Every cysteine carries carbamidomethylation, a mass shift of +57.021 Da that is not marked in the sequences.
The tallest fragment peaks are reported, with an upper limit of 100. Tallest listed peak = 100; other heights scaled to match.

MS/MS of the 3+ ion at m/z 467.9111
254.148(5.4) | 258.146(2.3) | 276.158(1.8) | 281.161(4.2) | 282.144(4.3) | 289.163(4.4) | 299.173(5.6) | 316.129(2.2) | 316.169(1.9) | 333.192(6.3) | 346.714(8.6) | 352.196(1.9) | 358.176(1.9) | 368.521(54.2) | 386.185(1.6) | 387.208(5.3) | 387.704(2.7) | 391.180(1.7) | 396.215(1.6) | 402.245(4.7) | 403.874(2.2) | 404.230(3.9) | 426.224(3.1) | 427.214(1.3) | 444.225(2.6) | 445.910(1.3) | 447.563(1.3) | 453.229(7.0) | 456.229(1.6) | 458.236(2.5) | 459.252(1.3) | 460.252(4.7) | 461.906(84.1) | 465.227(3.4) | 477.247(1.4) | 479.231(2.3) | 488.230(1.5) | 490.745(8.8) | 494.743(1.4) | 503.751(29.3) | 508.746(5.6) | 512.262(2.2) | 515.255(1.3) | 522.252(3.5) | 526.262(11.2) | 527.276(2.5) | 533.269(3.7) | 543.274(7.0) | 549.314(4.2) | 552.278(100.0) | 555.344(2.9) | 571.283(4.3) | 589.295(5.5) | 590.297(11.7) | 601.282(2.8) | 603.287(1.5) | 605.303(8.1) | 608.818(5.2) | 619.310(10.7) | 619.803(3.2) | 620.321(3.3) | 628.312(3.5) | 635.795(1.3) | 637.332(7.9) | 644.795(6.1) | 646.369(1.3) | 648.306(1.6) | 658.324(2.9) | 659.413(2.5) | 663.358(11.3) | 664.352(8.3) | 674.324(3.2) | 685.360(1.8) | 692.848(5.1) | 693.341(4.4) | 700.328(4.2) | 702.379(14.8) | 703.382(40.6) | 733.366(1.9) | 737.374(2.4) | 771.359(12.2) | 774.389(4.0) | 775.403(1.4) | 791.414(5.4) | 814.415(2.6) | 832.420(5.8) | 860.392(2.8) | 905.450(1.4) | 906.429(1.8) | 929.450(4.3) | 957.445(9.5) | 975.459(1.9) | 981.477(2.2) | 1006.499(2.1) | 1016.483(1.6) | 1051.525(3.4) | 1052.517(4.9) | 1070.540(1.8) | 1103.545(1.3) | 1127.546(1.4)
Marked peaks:
ion	m/z
y2 +WK	333.192
y3 +A	404.230
y4 +E	533.269
y5 +D	648.306
y7 +TR	905.450
y7++	453.229
y8 +T	1006.499
y8++	503.751
y9 +P	1103.545
y9++	552.278
y9+++	368.521
y10++ +L	608.818
y11++ +G	637.332
b3 +QGL	299.173
b11++	628.312
y2-NH3	316.169
y3-NH3	387.208
y4-H2O	515.255
y7-H2O++	444.225
y8-H2O++	494.743
y9-H2O++	543.274
b3-H2O	281.161
b3-NH3	282.144
b8-H2O++	426.224
b9-NH3	981.477
b9-H2O++	490.745
b10-H2O	1051.525
b10-NH3	1052.517
b10-H2O++	526.262
b11-H2O++	619.310
b11-NH3++	619.803
prec-H2O+++	461.906
int(PTTRD)	571.283
int(PTTRDE)	700.328
ID: QGLPTTRDEAWK (very high)
Mods: none
Intensity explained: 59%
Bond coverage: 10 of 11
From protein: FeS assembly protein SufD (sufD, Q1DD58)
Protein positions: 42-53
Precursor neutral mass: 1400.711 Da
Likely also present: AAQNFLNR (2+, m/z 467.25): y2 289.163, y3 402.245, y4 549.314, y5 663.358, y6 791.414

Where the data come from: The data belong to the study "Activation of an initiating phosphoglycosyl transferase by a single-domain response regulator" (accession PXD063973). The analysed material came from Myxococcus xanthus DK 1622. Recorded for this sample: strain: DK1622 background; material: cells. Digestion was done with trypsin. Mass spectrometer: Orbitrap Exploris 480. Fragmentation method: HCD.